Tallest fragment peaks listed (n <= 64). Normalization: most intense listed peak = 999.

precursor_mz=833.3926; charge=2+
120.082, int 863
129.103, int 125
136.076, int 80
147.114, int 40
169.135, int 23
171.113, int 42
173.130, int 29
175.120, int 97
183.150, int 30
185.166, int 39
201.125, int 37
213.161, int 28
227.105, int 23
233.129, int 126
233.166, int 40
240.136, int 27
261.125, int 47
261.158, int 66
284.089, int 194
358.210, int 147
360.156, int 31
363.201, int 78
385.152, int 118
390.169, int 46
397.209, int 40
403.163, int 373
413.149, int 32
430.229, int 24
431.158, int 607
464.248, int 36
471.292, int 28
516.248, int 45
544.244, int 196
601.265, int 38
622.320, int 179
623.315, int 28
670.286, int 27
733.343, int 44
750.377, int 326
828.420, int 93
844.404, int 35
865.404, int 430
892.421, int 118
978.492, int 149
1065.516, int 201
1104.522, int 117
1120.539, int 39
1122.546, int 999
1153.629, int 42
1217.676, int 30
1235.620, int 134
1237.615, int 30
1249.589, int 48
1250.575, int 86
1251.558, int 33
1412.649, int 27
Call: EN(-nh3)GFIGSIDQGTTSTR
Assignment confidence: moderate
Peak identities:
| m/z | ion |
|---|---|
| 120.082 | imm F |
| 171.113 | internal IG |
| 173.130 | internal SI-CO |
| 175.120 | y1 |
| 201.125 | internal SI |
| 284.089 | b3 |
| 363.201 | y3 |
| 403.163 | a4 |
| 413.149 | b4-H2O |
| 431.158 | b4 |
| 464.248 | y4 |
| 516.248 | a5 |
| 544.244 | b5 |
| 601.265 | b6 |
| 622.320 | y6 |
| 670.286 | b7-H2O |
| 733.343 | y7-NH3 |
| 750.377 | y7 |
| 865.404 | y8 |
| 978.492 | y9 |
| 1065.516 | y10 |
| 1104.522 | y11-H2O |
| 1122.546 | y11 |
| 1235.620 | y12 |

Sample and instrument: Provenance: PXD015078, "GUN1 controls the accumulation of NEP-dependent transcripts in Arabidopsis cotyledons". The specimen is from Arabidopsis thaliana. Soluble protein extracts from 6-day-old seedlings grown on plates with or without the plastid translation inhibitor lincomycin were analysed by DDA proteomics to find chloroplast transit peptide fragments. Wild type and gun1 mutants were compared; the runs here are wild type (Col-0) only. Conditions of this sample: strain: Col-0; genotype: wild type; material: seedlings (cotyledons); treatment: none (no lincomycin); time: 6 days after sowing; extract: soluble protein fraction. Digestion enzyme: trypsin. Measurements were performed with Q Exactive as the instrument.